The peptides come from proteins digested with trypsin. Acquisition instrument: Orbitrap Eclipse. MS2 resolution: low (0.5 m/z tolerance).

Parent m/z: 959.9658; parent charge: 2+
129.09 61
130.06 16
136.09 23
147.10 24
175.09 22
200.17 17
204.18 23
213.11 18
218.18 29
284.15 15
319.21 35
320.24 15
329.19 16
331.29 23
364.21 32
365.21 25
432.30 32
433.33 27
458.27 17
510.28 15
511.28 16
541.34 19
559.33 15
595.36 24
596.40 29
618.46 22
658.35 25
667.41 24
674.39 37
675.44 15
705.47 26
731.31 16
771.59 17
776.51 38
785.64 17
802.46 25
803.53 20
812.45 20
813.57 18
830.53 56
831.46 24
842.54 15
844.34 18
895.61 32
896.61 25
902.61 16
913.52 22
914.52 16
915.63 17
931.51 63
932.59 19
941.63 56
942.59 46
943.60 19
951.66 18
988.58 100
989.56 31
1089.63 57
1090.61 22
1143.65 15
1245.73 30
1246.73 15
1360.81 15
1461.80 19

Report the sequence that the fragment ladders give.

The precursor ion (m/z 959.9658, charge 2+) has a neutral mass of 1917.917 Da.

y-ion ladder, read starting at the C-terminus, from H2O plus a proton (19.018):
y1 147.10: +128.08 = K/Q
y2 218.18: +71.08 = A
y3 331.29: +113.11 = L/I
y ion 618.46: +287.17 = possibly M + R, or T + W (order not shown)
y ion 705.47: +87.01 = S
y ion 776.51: +71.04 = A
y ion 988.58: +212.07 = possibly D + P, or L/I + V (order not shown)
y ion 1089.63: +101.05 = T
y ion 1245.73: +156.10 = possibly R, or G + V (order not shown)
y ion 1360.81: +115.08 = D
y ion 1461.80: +100.99 = T
End of the y ladder to MH+: 457.12 = a gap (residues unknown)

Starting from a proton (1.007), the b series reads from the N-terminus:
b2 200.17: +199.16 = possibly A + K/Q (order not shown)
b3 329.19: +129.02 = E
b4 458.27: +129.08 = E
b5 559.33: +101.06 = T
b6 674.39: +115.06 = D
b7 731.31: +56.92 = G
b8 830.53: +99.22 = V
b9 931.51: +100.98 = T
b11 1143.65: +212.14 = possibly D + P, or L/I + V (order not shown)

From these steps alone: [199.16 Da]EETDGVT[212.14 Da]AS[287.17 Da]LA(K/Q). Each L may be isoleucine.

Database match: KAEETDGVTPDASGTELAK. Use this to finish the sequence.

KA accounts for the 199.16 gap (calc. 199.132).
PD accounts for the 212.14 gap (calc. 212.080).
GTE accounts for the 287.17 gap (calc. 287.112).
Calculated mass 1917.917 Da; observed 1917.917 Da.

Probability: 99%
Ion assignments: 129.09 -> y1-H2O, 147.10 -> y1, 200.17 -> b2, 218.18 -> y2, 329.19 -> b3, 331.29 -> y3, 458.27 -> b4, 541.34 -> b5-H2O, 559.33 -> b5, 618.46 -> y6, 674.39 -> b6, 675.44 -> b6 iso1, 705.47 -> y7, 731.31 -> b7, 776.51 -> y8, 802.46 -> a8, 812.45 -> b8-H2O, 830.53 -> b8, 831.46 -> b8 iso1, 913.52 -> b9-H2O, 931.51 -> b9, 932.59 -> b9 iso1, 988.58 -> y10, 989.56 -> y10 iso1, 1089.63 -> y11, 1090.61 -> y11 iso1, 1143.65 -> b11, 1245.73 -> y13, 1246.73 -> y13 iso1, 1360.81 -> y14, 1461.80 -> y15